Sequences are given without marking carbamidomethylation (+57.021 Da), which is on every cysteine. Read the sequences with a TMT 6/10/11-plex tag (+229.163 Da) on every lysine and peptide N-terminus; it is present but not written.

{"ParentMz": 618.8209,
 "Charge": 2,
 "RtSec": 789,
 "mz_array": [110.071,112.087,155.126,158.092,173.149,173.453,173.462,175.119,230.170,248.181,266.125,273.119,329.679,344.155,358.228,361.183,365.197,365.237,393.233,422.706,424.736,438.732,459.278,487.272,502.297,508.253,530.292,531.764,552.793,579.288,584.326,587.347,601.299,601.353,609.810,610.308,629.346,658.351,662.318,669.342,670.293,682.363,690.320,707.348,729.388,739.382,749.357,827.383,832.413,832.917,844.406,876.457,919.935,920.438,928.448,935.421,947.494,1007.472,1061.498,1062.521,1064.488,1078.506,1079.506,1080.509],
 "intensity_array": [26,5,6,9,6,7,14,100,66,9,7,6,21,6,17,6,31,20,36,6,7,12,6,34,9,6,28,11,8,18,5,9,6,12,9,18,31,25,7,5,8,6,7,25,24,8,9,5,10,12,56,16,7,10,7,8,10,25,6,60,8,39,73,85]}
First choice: YHQAFADR
Reliability: 99%
Elemental formula: C53[13C]4H82N15[15N]O15
Monoisotopic mass: 1235.6250 Da
Mass error: +1.8 ppm
Protein: Tektin-4 (TEKT4, Q8WW24)
Organism: Homo sapiens
What each peak is: imm(H) at 110.071, imm(R-NH3) at 112.087, y1-NH3 at 158.092, y1 at 175.119, cleaved tag at 230.170, internal HQ at 266.125, y2-NH3 at 273.119, y3-NH3 at 344.155, y3 at 361.183, b4++ at 365.197, a1 at 365.237, b1 at 393.233, y7++ at 422.706, b5++ at 438.732, a2 at 502.297, y4 at 508.253, b2 at 530.292, b7++ at 531.764, y5 at 579.288, p-H2O++ at 609.810, p-NH3++ at 610.308, b3 at 658.351, y6-NH3 at 690.320, y6 at 707.348, b4 at 729.388, y7-NH3 at 827.383, y7 at 844.406, b5 at 876.457, b6 at 947.494, b7 at 1062.521

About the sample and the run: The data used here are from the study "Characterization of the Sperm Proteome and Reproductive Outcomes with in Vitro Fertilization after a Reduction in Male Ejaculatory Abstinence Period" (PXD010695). The sample was obtained from Homo sapiens. Sperm proteins digested with trypsin; label-free LC-MS/MS proteomics and analysis of lysine modifications (trimethyl, butyryl, propionyl, malonyl). The protease here was trypsin. The peptide ions were fragmented by HCD; the mass spectrometer was Orbitrap Fusion.